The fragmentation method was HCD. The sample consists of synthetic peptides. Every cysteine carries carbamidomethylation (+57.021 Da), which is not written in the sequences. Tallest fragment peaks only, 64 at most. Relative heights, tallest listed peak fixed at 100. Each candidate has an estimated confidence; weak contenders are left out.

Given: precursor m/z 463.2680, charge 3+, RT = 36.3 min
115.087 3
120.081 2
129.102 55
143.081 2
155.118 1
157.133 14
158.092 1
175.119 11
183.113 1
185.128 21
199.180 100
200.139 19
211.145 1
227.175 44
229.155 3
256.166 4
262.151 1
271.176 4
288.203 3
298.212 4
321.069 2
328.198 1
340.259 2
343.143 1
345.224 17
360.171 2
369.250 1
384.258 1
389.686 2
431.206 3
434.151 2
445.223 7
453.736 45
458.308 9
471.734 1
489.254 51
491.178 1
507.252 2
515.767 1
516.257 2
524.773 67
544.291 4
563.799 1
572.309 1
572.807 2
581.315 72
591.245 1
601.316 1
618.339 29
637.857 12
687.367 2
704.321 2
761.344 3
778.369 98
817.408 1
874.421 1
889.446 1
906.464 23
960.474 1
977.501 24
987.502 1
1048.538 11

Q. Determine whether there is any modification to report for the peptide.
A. No, none.

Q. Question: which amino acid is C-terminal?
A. It is arginine (R).

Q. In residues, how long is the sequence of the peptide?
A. Peptide length = 12 residues.

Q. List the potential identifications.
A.
1. LLLAAKCCLGLR (0.99)

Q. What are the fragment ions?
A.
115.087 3 int AA-CO
120.081 2 none
129.102 55 none
143.081 2 int AA
155.118 1 none
157.133 14 int LA-CO
158.092 1 y1-NH3
175.119 11 y1
183.113 1 none
185.128 21 int LA
199.180 100 a2
200.139 19 int AK
211.145 1 none
227.175 44 b2
229.155 3 none
256.166 4 int LAA
262.151 1 none
271.176 4 y2-NH3
288.203 3 y2
298.212 4 int LLA
321.069 2 int CC
328.198 1 y3-NH3
340.259 2 b3
343.143 1 none
345.224 17 y3
360.171 2 int AKC
369.250 1 int LLAA
384.258 1 int LAAK
389.686 2 y6++
431.206 3 int AAKC
434.151 2 int CCL
445.223 7 y7-NH3++
453.736 45 y7++
458.308 9 y4
471.734 1 none
489.254 51 y8++
491.178 1 none
507.252 2 none
515.767 1 none
516.257 2 y9-NH3++
524.773 67 y9++
544.291 4 none
563.799 1 none
572.309 1 none
572.807 2 y10-NH3++
581.315 72 y10++
591.245 1 none
601.316 1 y5-NH3
618.339 29 y5
637.857 12 y11++
687.367 2 none
704.321 2 none
761.344 3 y6-NH3
778.369 98 y6
817.408 1 none
874.421 1 none
889.446 1 y7-NH3
906.464 23 y7
960.474 1 y8-NH3
977.501 24 y8
987.502 1 none
1048.538 11 y9

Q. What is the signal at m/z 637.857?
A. The signal at m/z 637.857 corresponds to y11++, namely the last 11 residues (LLAAKCCLGLR), charge 2+.